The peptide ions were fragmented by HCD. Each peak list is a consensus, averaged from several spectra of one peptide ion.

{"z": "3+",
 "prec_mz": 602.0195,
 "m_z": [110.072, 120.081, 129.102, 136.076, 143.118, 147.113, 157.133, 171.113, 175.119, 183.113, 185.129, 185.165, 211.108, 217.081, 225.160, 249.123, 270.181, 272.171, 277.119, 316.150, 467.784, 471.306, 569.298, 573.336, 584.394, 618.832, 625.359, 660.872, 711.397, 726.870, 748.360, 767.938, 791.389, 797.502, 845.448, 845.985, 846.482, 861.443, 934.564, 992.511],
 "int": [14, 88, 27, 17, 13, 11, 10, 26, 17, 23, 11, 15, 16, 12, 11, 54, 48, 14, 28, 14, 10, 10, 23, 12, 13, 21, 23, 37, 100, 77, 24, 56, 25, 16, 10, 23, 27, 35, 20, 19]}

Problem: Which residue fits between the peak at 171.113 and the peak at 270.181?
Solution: Here the gap is 99.068, a match for valine (V) with its residue mass of 99.068.

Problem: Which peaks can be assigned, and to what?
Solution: y13^2+ = 711.397; y14^2+ = 767.938; b3 = 270.181; y12^2+ = 660.872; y16^2+ 13C = 846.482; b2 = 171.113; y16^2+ = 845.985; y11^2+ = 625.359; y8 = 934.564; y1 = 175.119; y7 = 797.502; internal SEV = 316.150; imm H = 110.072; y2 = 272.171; a2 = 143.118; y5 = 584.394; internal SE = 217.081; internal IA = 185.129; y4 = 471.306; internal IA-CO = 157.133; y8^2+ = 467.784

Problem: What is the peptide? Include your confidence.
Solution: LGVITASEVHNVIAKPR
Estimated confidence: 0.99
Alternatives: nothing close

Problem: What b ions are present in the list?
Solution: b2 and b3.

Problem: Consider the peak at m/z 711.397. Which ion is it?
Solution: The m/z 711.397 peak is y13^2+, meaning the last 13 residues (TASEVHNVIAKPR), charge 2+.